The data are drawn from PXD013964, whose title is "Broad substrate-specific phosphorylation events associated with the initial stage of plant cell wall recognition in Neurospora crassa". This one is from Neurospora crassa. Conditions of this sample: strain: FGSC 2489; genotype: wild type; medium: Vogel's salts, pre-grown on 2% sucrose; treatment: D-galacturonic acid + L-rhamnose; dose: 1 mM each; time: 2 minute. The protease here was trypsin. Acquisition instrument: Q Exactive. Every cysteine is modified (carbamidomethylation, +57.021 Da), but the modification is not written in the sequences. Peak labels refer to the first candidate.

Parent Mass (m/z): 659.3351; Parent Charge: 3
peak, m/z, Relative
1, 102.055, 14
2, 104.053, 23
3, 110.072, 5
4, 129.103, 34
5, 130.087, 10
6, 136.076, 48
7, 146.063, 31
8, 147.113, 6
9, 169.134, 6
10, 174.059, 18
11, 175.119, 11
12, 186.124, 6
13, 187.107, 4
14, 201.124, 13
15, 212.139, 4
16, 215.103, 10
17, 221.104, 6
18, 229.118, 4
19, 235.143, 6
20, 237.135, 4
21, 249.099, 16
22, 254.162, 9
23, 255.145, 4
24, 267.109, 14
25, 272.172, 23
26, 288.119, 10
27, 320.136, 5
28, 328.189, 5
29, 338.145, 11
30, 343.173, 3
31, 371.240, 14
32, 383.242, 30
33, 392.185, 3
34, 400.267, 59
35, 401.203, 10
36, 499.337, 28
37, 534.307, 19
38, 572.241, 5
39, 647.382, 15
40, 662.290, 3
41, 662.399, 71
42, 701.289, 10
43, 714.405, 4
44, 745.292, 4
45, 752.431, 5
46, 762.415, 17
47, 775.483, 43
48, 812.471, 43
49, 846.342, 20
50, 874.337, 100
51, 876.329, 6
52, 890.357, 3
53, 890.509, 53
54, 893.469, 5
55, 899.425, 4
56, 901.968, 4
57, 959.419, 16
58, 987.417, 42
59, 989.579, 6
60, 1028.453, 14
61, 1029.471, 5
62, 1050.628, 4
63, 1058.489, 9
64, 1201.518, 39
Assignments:
147.113	y1 +K
400.267	y3 +PR
499.337	y4 +V
662.399	y5 +Y
775.483	y6 +L
890.509	y7 +D
989.579	y8 +V
901.968	y15++
174.059	b1 +[Acetyl]-M
745.292	b6
874.337	b7 +E
987.417	b8 +I
1201.518	b10 +VD
129.103	y1-H2O
130.087	y1-NH3
383.242	y3-NH3
714.405	y12-NH3++
893.469	y15-NH3++
146.063	a1
846.342	a7
187.107	VD-CO internal
201.124	DL-CO internal
215.103	VD internal
229.118	DL internal
254.162	PR internal
328.189	IVD internal
343.173	RGE internal
392.185	DLY internal
102.055	imm E
104.053	imm M
136.076	imm Y
Suggested sequence: [Acetyl]-MENDRGEIVDLYVPRK
Match probability: 99%
Modified residues: acetylation on the N-terminus | Elemental formula: C85H138N24O28S | Precursor error: +0.1 ppm | Share of listed intensity explained: 69% | Cleavages seen: 10 of 15 | Organism: Neurospora crassa | Residues the ladder does not order: E2-G6, P14-R15